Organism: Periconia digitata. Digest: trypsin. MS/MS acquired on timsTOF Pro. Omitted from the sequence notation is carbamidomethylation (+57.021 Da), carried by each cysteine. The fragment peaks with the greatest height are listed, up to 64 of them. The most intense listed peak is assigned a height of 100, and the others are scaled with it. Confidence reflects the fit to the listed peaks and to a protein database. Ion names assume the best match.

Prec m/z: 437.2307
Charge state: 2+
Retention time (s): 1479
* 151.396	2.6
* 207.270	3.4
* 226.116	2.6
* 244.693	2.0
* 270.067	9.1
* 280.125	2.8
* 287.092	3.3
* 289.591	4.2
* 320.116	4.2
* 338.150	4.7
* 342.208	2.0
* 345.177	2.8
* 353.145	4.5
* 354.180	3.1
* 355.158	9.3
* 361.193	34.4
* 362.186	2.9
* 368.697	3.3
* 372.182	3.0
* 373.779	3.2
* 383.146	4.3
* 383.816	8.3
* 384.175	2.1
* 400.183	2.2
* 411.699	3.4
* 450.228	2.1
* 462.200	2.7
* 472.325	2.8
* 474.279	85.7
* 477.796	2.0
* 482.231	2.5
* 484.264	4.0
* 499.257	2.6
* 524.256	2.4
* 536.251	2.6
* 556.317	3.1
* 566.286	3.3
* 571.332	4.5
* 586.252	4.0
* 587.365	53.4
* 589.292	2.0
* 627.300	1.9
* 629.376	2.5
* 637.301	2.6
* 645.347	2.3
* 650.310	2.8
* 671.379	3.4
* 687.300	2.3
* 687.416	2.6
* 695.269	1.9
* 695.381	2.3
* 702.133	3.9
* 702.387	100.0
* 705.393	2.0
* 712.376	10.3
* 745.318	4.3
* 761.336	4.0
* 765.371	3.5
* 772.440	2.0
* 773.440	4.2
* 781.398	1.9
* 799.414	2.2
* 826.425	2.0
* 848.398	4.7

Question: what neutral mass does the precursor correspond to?
A neutral mass of 872.447 Da follows from (m/z − 1.00728) × 2.

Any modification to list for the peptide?
No, there is none to report.

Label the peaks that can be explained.
270.067	b3-17
287.092	b3
361.193	y2
372.182	a4
383.146	b4-17
400.183	b4
474.279	y3
587.365	y4
702.387	y5
799.414	y6-17

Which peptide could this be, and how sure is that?
GNDLLWR
Probability correct: 95%